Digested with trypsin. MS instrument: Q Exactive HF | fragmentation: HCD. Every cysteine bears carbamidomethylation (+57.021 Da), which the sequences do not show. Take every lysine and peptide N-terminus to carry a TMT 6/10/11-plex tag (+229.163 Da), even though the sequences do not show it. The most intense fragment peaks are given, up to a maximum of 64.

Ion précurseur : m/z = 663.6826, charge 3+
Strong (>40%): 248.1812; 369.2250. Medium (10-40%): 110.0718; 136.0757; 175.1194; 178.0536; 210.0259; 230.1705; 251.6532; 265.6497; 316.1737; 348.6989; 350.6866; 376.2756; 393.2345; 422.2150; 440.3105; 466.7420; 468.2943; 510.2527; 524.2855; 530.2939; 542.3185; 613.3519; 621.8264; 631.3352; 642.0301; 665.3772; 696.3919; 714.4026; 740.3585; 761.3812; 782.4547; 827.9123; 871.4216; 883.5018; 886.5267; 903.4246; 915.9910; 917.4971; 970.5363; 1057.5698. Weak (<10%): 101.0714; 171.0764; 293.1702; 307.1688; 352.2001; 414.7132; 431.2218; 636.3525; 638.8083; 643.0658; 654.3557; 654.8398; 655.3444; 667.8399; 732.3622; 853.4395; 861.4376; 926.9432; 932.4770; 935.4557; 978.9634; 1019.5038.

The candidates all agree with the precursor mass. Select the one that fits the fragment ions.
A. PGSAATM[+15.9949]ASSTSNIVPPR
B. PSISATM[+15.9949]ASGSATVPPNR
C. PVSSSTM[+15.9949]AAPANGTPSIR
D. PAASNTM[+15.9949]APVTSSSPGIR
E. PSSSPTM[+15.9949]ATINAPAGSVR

Option A.

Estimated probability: 0.99
Assignments: 175.1194 is y1, 369.2250 is y3, 468.2943 is y4, 782.4547 is y7, 883.5018 is y8, 970.5363 is y9, 1057.5698 is y10, 542.3185 is b4, 613.3519 is b5, 714.4026 is b6, 861.4376 is b7, 932.4770 is b8, 1019.5038 is b9, 352.2001 is y3-NH3, 696.3919 is b6-H2O, 230.1705 is cleaved tag